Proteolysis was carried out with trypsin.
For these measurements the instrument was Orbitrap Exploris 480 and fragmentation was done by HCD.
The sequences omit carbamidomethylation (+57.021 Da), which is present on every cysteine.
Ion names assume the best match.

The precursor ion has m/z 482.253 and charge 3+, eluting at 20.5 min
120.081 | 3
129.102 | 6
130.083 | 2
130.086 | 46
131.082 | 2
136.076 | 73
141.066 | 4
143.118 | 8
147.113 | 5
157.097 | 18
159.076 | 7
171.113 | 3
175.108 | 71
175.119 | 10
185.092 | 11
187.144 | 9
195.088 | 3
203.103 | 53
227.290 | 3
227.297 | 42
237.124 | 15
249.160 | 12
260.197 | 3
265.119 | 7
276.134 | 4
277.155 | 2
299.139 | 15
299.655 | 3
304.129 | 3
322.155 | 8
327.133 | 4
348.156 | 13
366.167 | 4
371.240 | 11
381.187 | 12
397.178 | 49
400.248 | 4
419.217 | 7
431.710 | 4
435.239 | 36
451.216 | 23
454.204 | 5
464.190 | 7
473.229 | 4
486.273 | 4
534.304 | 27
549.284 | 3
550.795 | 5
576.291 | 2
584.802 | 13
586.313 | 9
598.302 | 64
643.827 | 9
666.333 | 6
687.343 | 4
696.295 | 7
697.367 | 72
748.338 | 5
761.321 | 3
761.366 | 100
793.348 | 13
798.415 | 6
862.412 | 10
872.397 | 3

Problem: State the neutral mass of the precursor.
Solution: M = (m/z − 1.00728) × 3 = 1443.737 Da.

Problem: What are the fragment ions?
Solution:
129.102  y1-H2O
130.086  y1-NH3
136.076  Y immonium
147.113  y1
187.144  y3^2
249.160  a2
260.197  y2
277.155  b2
549.284  y9^2
576.291  y10-NH3^2
584.802  y10^2
666.333  y11^2

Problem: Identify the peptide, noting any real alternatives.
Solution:
  LYASENHQEILK, 99%